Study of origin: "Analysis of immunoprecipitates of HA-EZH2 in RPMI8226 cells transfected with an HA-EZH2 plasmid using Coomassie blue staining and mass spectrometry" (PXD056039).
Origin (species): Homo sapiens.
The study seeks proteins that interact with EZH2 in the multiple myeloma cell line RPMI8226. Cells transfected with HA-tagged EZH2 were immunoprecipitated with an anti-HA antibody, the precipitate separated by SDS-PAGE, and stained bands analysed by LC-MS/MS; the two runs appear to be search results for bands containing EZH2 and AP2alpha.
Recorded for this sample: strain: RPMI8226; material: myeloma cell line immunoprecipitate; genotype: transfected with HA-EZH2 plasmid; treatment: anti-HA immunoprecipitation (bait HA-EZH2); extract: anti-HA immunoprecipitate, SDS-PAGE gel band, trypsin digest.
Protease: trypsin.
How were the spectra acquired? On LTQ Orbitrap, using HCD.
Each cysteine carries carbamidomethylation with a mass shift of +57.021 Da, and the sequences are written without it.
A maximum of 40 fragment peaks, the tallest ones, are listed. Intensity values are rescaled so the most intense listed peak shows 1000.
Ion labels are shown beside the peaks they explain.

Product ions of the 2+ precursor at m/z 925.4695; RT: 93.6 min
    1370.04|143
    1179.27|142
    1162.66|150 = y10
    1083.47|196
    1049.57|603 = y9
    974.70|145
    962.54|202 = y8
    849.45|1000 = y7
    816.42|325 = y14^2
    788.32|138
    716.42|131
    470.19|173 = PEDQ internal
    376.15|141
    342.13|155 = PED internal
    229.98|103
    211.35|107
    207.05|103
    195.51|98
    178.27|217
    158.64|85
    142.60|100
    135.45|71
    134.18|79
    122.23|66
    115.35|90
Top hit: AFPEDQLSIPEYVSVR - fairly high
Modifications: none
Molecular formula: C84H128N20O27
Theoretical neutral mass: 1848.9258 Da
Error: -0.7 ppm
Explained intensity: 55%
Bond coverage: 5 of 15
Protein match: Progesterone-induced-blocking factor 1 (PIBF1, Q8WXW3)
Residues: 171-186
Protein's organism: Homo sapiens
Observed mass: 1848.924 Da
Order not fixed by the main ion series: A1-F2, P3-Q6, P10-R16